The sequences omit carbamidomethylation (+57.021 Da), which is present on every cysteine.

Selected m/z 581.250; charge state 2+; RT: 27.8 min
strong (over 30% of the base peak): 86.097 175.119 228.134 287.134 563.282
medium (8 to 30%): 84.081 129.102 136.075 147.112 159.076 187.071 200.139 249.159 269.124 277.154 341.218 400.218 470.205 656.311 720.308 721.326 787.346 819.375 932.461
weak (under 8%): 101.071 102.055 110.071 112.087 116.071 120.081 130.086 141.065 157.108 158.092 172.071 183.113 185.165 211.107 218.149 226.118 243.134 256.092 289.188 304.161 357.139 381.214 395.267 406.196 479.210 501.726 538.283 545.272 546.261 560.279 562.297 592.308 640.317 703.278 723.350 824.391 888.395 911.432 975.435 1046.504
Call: DASTM(ox)GYMAAK [possible]; DASTMGYM(ox)AAK [possible]
These differ only in where the modification sits.
Organism: Nasonia vitripennis | Neutral mass: 1160.485 Da
Assigned peaks for the leading candidate: 147.112: y1+, 218.149: y2+, 289.188: y3+, 640.317: y6+, 787.346: y7+, 888.395: y8+, 975.435: y9+, 187.071: b2+, 129.102: y1-H2O+, 130.086: y1-NH3+, 200.139: y2-H2O+, 723.350: y7-CH4SO+, 824.391: y8-CH4SO+, 911.432: y9-CH4SO+, 479.210: y9-H2O++, 256.092: b3-H2O+, 357.139: b4-H2O+, 159.076: a2+, 84.081: immonium K-NH3, 136.075: immonium Y
Further peaks fit a co-eluting peptide: INLVCNNGQK, 2+, precursor 580.30. Ions: 228.134: b2+, 341.218: b3+, 560.279: y5+, 720.308: y6+, 819.375: y7+, 932.461: y8+, 1046.504: y9+

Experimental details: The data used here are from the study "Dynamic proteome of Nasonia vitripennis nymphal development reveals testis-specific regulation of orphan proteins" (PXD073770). Material from Nasonia vitripennis was analysed. Digestion enzyme: trypsin. Spectra were acquired on Q Exactive HF.